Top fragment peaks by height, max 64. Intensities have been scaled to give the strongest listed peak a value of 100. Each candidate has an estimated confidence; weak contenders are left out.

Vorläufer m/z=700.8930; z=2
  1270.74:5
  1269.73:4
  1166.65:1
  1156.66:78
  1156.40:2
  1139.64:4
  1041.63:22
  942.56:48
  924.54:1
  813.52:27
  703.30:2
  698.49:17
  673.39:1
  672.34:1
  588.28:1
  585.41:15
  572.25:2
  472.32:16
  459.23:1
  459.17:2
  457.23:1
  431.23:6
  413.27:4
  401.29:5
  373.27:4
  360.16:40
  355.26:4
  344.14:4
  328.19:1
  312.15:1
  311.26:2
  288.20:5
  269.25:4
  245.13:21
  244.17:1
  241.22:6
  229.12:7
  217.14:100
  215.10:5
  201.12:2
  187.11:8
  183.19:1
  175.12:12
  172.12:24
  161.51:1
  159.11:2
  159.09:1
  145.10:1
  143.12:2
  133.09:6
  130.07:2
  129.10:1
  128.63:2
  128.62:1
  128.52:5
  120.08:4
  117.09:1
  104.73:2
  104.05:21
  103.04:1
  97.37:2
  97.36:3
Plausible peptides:
- MIDVEDLIALIR (very strong, 99%)
Modifications: none | Molecular formula: C62H109N15O19S | Theoretical neutral mass: 1399.7745 Da | Precursor mass error: -2.2 ppm | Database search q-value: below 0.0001 | Measured neutral mass: 1399.771 Da
Fragment annotation:
| m/z | ion |
|---|---|
| 104.05 | immonium M |
| 175.12 | y1 |
| 187.11 | DV-CO internal |
| 201.12 | ID-CO internal |
| 215.10 | DV internal |
| 217.14 | a2 |
| 229.12 | ID internal |
| 245.13 | b2 |
| 288.20 | y2 |
| 344.14 | DVE internal |
| 360.16 | b3 |
| 401.29 | y3 |
| 431.23 | a4 |
| 457.23 | IDVE internal |
| 459.17 | DVED internal |
| 459.23 | b4 |
| 472.32 | y4 |
| 585.41 | y5 |
| 698.49 | y6 |
| 703.30 | b6 |
| 813.52 | y7 |
| 924.54 | y8-H2O |
| 942.56 | y8 |
| 1041.63 | y9 |
| 1156.66 | y10 |

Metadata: Sampled organism(s): Paracoccus denitrificans SD1. Conditions of this sample: material: cells. Enzymatic digestion was performed using trypsin. Acquisition details: instrument Orbitrap Exploris 480, fragmentation HCD.